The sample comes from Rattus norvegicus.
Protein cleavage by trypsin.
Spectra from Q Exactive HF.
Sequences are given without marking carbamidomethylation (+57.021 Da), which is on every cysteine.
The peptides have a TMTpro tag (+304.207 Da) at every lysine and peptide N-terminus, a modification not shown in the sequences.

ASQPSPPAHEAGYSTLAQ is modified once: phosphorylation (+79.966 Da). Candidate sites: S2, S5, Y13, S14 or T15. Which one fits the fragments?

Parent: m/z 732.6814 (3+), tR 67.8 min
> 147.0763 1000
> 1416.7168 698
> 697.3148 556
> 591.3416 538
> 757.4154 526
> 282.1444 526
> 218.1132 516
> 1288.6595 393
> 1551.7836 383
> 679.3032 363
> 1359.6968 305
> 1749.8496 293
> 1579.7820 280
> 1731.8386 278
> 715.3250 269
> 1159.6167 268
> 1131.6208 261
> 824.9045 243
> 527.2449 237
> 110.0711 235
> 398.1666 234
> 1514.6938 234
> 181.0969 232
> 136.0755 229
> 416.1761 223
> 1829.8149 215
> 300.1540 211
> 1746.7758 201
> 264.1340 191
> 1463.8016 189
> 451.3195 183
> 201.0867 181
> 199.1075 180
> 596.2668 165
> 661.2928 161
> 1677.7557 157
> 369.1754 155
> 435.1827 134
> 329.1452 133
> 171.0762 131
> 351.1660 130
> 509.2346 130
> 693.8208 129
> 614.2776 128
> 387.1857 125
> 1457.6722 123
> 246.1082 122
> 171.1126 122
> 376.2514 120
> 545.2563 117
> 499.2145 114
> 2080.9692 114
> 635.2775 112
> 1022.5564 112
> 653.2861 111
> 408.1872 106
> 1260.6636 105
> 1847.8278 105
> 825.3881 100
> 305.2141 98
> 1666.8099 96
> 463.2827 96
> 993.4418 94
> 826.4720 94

The location is S5: ASQPS[+79.9663]PPAHEAGYSTLAQ. b2 at 463.2827 and b3 at 591.3416: consistent with S5, not with S2. S5 accounts for b10^2+ at 693.8208, b11 at 1457.6722 and b12 at 1514.6938, which Y13 cannot do. The assignment to S5 agrees with b10^2+ at 693.8208, b12 at 1514.6938 and b13 at 1677.7557, while the assignment to S14 does not.

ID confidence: almost certain
Marked peaks: 147.0763 = y1 | 218.1132 = y2 | 376.2514 = b1 | 463.2827 = b2 | 591.3416 = b3 | 693.8208 = b10^2+ | 1457.6722 = b11 | 1514.6938 = b12 | 1677.7557 = b13 | 201.0867 = y2-NH3 | 757.4154 = b5-H3PO4 | 1022.5564 = b8-H3PO4 | 1159.6167 = b9-H3PO4 | 1288.6595 = b10-H3PO4 | 1359.6968 = b11-H3PO4 | 1416.7168 = b12-H3PO4 | 1579.7820 = b13-H3PO4 | 1666.8099 = b14-H3PO4 | 1746.7758 = b14-H2O | 1847.8278 = b15-H2O | 110.0711 = imm H | 136.0755 = imm Y | 305.2141 = tag ion